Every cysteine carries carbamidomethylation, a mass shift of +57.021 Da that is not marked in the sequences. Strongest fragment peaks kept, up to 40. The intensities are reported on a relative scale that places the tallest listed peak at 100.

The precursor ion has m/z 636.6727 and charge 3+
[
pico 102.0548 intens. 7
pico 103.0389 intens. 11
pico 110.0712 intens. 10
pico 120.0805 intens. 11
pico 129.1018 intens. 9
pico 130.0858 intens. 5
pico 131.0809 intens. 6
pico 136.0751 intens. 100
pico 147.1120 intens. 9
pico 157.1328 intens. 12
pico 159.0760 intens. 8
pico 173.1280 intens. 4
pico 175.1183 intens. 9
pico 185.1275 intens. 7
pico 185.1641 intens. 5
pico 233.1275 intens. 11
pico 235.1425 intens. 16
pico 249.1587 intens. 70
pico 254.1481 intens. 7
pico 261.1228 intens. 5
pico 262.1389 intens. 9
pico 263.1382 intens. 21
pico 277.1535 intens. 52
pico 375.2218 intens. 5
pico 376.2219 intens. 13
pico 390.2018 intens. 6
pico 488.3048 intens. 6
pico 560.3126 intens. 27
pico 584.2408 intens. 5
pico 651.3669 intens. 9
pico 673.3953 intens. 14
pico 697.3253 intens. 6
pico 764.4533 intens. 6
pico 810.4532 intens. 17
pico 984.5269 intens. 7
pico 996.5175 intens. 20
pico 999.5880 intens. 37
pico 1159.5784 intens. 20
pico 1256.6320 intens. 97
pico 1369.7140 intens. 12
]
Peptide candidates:
* YLVYLPYGEHIGISQR (prob. 0.99)
Modifications: none | Formula: C90H134N22O24 | Theoretical neutral mass: 1906.9941 Da | Explained intensity: 75% | Bonds covered: 10 of 15 | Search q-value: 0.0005 | Neutral mass: 1906.996 Da
Peak labels: 175.12 -> y1; 560.31 -> y5; 673.40 -> y6; 810.45 -> y7; 996.52 -> y9; 1159.58 -> y10; 1256.63 -> y11; 1369.71 -> y12; 277.15 -> b2; 376.22 -> b3; 249.16 -> a2; 233.13 -> PY-CO internal; 235.14 -> VY-CO internal; 261.12 -> PY internal; 263.14 -> VY internal; 584.24 -> PYGEH internal; 697.33 -> PYGEHI internal; 102.05 -> immonium E; 110.07 -> immonium H; 136.08 -> immonium Y

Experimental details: The digest was prepared with trypsin. Spectra from Q Exactive. Fragments with a clear isotope pattern were recalculated as singly charged ions.